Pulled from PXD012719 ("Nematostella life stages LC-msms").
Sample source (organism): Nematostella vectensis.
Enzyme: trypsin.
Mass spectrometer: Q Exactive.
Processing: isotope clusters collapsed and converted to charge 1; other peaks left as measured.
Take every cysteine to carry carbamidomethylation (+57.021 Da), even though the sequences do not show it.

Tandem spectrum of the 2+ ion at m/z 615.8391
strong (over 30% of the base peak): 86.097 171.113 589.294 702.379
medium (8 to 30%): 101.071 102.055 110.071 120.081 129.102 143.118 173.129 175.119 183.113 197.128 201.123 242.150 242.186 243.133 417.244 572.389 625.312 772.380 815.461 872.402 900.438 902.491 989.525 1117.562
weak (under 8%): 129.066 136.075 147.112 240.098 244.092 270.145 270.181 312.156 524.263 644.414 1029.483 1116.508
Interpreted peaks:
| m/z | ion |
|---|---|
| 175.12 | y1 |
| 417.24 | y3 |
| 589.29 | y5 |
| 702.38 | y6 |
| 815.46 | y7 |
| 902.49 | y8 |
| 989.53 | y9 |
| 171.11 | b2 |
| 242.15 | b3 |
| 143.12 | a2 |
| 101.07 | int. GA-CO |
| 129.07 | int. GA |
| 173.13 | int. SL-CO |
| 183.11 | int. SL-H2O |
| 201.12 | int. SL |
| 243.13 | int. IE |
| 86.10 | Imm-L/I |
| 102.06 | Imm-E |
Sequence: LGASSLLGDIER, probability 99%
Mods: none
Error: +1.7 ppm
Explained intensity: 66%
Protein match: Deoxyribose-phosphate aldolase (NEMVEDRAFT_v1g235129, A7S9A2)
Position in protein: 291-302
Organism: Nematostella vectensis
Order taken from the database: L1-G2, G8-D9, I10-E11